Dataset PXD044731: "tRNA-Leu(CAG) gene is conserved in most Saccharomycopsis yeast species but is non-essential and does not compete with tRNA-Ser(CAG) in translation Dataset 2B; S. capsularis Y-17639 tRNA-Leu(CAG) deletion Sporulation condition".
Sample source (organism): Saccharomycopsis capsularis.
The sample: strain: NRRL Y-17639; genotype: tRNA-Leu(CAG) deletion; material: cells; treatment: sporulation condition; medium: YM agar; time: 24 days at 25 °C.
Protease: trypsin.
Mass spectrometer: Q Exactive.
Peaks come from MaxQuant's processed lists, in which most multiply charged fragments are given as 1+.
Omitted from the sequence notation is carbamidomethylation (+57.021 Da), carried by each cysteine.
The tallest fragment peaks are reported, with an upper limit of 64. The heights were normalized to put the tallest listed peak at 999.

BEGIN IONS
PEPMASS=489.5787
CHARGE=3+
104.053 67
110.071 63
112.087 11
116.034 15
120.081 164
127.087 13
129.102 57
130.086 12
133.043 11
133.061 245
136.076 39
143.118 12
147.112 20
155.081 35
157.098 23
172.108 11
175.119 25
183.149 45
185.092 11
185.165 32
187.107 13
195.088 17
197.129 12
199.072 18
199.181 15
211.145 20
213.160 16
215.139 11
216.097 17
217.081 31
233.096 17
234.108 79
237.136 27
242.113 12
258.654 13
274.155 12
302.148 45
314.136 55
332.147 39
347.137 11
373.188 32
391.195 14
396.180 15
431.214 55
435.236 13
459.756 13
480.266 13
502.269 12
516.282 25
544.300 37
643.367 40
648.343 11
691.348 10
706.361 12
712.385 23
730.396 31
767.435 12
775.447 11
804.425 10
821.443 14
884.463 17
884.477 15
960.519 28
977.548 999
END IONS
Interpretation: GHHVLVSPGFAMTN
Estimated confidence: 99%
Other possibilities: -
Formula: C65H99N19O18S
Calculated mass: 1465.7136 Da
Precursor mass error: +0.4 ppm
Matched intensity: 39%
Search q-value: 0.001
Protein match: sterol 14alpha-demethylase (DASC09_039940, A0AAV5QPJ8)
Protein positions: 399-412
Measured neutral mass: 1465.714 Da
Specificity: one end was not made by the enzyme
Stretches of unproven order: G1-H2, P8-G9, A11-M12
Fragment annotation: {"133.061": "y_1", "120.081": "F immonium", "234.108": "y_2", "104.053": "M immonium", "110.071": "H immonium", "314.136": "b_3-H2O", "431.214": "b_4", "302.148": "int PGF", "643.367": "b_6", "332.147": "b_3", "544.300": "b_5", "373.188": "int PGFA", "217.081": "y_2-NH3", "730.396": "b_7", "516.282": "b_10²⁺", "712.385": "b_7-H2O", "195.088": "b_2", "216.097": "y_2-H2O", "116.034": "y_1-NH3", "884.477": "b_9", "242.113": "int SPG", "347.137": "y_3-H2O"}